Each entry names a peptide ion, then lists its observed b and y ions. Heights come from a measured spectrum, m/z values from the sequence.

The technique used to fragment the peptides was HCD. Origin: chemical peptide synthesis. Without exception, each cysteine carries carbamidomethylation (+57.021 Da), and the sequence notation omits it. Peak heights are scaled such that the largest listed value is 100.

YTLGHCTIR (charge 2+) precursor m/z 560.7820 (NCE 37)
175.119	33	y1
265.118	18	b2
288.203	5	y2
343.674	43	y5++
372.185	37	y6++
389.251	15	y3
428.727	17	y7++
479.250	9	y8++
549.281	58	y4
686.340	30	y5
743.362	100	y6
856.446	64	y7
957.493	21	y8

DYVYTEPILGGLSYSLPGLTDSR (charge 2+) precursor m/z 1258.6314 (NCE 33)
175.119	5	y1
262.151	42	y2
279.098	47	b2
377.178	5	y3
378.166	40	b3
478.226	15	y4
541.229	5	b4
642.277	5	b5
648.331	5	y6
745.384	100	y7
771.320	5	b6
858.468	13	y8
873.475	5	y17++
945.500	25	y9
1108.563	12	y10
1195.595	28	y11
1308.679	5	y12
1365.701	18	y13
1422.722	53	y14
1535.806	23	y15
1745.943	51	y17
1874.986	3	y18
1976.033	5	y19

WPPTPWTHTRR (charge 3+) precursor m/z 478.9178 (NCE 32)
175.119	23	y1
284.139	5	b2
331.220	1	y2
335.691	1	y5++
381.192	1	b3
428.730	2	y6++
477.257	33	y7++
527.781	11	y8++
569.327	1	y4
576.307	100	y9++
624.833	45	y10++
670.374	1	y5
953.506	2	y7